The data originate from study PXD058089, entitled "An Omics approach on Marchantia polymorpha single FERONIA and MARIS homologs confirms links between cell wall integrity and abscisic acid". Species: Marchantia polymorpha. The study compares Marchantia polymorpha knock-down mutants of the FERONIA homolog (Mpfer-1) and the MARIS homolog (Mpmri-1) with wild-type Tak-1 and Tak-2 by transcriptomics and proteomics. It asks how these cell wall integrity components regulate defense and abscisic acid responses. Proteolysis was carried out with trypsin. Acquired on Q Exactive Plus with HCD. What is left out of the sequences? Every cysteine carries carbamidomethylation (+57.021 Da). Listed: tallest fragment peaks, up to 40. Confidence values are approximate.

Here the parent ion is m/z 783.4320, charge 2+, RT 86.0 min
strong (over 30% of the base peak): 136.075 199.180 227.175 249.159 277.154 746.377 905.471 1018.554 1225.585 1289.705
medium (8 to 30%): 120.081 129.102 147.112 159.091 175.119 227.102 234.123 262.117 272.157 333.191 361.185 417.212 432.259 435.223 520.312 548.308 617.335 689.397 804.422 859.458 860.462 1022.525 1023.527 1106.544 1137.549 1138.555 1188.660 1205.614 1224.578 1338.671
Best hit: YITGIITDTGVVWK
Estimated confidence: near certain
Runners-up: none
Bonds covered: 10 of 13
Order not shown by the fragments: Y1-I2, T9-V11
What each peak is: 147.11 y1 | 333.19 y2 | 432.26 y3 | 689.40 y6 | 804.42 y7 | 905.47 y8 | 1018.55 y9 | 1188.66 y11 | 1289.71 y12 | 277.15 b2 | 435.22 b4 | 548.31 b5 | 129.10 y1-H2O | 417.21 b4-H2O | 859.46 b8-H2O | 249.16 a2 | 520.31 a5 | 199.18 int II-CO | 227.18 int II | 136.08 immonium Y | 159.09 immonium W | 860.46 b8-H2O isotope